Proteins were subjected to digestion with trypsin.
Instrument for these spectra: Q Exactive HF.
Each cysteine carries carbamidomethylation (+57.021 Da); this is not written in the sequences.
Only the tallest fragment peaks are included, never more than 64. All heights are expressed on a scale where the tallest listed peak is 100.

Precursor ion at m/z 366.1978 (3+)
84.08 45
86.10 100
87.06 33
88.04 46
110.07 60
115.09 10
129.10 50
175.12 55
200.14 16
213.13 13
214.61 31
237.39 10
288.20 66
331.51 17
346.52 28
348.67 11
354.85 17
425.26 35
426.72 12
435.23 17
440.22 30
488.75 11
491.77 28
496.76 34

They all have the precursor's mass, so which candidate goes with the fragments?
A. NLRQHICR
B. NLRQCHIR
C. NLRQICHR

Best fit: B
Count of matched b and y ions: 3 for A, 6 for B and 3 for C.

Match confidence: 98%
Identified fragments: {"86.10": "imm. L/I", "288.20": "y2", "110.07": "imm. H", "175.12": "y1", "425.26": "y3", "87.06": "a1", "491.77": "y7^2", "435.23": "y6^2", "200.14": "a2", "213.13": "y3^2", "426.72": "y6-NH3^2", "348.67": "y5-NH3^2"}